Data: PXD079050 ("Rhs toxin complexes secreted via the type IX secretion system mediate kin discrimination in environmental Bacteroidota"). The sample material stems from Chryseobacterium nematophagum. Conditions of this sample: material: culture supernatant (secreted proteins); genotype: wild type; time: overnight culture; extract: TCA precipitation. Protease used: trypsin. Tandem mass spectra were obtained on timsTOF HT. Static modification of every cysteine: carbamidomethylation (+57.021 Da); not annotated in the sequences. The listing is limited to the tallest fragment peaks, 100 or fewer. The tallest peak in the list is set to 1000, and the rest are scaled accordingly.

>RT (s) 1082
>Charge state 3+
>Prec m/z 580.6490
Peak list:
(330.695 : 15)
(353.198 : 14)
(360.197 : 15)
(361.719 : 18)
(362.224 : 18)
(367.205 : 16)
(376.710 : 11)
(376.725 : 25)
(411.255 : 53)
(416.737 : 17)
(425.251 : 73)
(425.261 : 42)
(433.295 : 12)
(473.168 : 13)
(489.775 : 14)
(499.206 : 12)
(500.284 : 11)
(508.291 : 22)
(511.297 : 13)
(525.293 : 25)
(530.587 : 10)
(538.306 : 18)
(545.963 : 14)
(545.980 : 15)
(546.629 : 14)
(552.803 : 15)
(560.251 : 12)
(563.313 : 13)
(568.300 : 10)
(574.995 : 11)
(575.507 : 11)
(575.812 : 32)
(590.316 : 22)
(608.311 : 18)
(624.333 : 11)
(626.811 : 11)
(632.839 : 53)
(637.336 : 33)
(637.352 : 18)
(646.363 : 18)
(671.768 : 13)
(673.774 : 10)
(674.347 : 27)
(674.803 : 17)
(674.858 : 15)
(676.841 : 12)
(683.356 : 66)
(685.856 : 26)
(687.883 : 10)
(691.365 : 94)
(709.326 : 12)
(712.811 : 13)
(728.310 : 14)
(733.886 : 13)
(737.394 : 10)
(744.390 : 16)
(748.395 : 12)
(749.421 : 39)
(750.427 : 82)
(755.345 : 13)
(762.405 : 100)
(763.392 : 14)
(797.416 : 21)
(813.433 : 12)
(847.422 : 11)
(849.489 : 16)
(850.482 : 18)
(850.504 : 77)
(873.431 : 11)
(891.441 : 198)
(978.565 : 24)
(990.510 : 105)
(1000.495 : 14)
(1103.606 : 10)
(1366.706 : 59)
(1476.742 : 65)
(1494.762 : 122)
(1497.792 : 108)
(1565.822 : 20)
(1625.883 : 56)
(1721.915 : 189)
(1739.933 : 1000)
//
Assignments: none
Candidates: unidentified
Neutral mass: 1738.925 Da